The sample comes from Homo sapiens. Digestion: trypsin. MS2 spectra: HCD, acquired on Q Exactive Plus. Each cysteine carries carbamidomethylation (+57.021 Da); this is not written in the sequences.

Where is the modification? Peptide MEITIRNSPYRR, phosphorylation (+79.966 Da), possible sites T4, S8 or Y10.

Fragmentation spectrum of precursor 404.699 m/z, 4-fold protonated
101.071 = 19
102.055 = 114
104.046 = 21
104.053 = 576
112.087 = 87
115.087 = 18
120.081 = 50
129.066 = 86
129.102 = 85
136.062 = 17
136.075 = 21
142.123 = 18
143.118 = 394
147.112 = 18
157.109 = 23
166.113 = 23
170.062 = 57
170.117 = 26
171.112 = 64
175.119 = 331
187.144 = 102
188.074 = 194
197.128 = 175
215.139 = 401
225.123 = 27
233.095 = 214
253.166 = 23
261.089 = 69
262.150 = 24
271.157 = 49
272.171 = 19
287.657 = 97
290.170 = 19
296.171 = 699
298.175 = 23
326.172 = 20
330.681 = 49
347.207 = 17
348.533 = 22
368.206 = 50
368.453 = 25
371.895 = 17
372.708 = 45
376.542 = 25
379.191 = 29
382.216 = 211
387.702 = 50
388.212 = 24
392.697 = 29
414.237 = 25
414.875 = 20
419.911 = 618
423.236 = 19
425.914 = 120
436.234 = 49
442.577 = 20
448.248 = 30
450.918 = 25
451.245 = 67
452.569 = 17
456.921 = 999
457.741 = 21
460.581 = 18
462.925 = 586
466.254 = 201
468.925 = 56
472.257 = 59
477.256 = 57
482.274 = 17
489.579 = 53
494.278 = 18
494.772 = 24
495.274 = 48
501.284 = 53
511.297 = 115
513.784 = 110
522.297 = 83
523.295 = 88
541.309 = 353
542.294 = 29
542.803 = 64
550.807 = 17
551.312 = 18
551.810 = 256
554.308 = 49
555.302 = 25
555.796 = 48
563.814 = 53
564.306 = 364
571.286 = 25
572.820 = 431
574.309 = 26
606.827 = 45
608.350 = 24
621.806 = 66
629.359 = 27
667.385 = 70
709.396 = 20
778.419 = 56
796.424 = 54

y4 2+ at 296.171 and y3 at 494.278 can be matched with the modification on S8, but not with it on Y10. With the modification on S8 there is a fit to b6 2+ at 372.708 and y8 2+ at 571.286; with it on T4 there is not. MEITIRNS[+79.9663]PYRR, modified at S8.

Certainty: almost certain
Peak labels:
102.055 → E immonium
104.053 → M immonium
112.087 → R-NH3 immonium
136.075 → Y immonium
157.109 → y1-H2O
166.113 → y2 2+
175.119 → y1
233.095 → a2
261.089 → b2
287.657 → y4-NH3 2+
296.171 → y4 2+
330.681 → y5-H3PO4 2+
372.708 → b6 2+
387.702 → y6-H3PO4 2+
414.875 → y9 3+
452.569 → y10 3+
477.256 → y3-NH3
494.278 → y3
522.297 → y8-H3PO4 2+
571.286 → y8 2+
572.820 → y9-H3PO4 2+
574.309 → y4-NH3
621.806 → y9 2+
629.359 → y10-H3PO4 2+